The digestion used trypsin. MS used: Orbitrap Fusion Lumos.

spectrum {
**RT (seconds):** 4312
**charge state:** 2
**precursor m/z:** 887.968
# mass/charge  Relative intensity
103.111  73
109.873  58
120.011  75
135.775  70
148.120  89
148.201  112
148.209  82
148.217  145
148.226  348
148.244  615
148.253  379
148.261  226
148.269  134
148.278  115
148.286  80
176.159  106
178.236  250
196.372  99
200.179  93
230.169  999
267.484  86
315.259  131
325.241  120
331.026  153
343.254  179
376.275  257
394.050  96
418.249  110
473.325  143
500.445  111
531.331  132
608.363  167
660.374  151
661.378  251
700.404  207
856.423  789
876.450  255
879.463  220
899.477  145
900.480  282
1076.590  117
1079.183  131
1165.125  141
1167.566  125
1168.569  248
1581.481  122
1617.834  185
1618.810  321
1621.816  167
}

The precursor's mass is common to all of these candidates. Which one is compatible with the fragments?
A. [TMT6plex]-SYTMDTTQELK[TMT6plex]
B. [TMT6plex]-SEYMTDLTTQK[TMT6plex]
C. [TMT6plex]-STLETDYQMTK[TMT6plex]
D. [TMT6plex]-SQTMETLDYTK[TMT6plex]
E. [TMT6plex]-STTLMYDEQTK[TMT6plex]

C, that is, [TMT6plex]-STLETDYQMTK[TMT6plex]. How many b and y ions does each candidate match? 1 for A, 1 for B, 8 for C, 1 for D and 2 for E.

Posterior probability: 99%
Matched peaks: cleaved tag at 230.169, y1 at 376.275, b2 at 418.249, b3 at 531.331, y3 at 608.363, b4 at 660.374, b6 at 876.450, precursor-NH3 2+ at 879.463, y5 at 899.477, b8 at 1167.566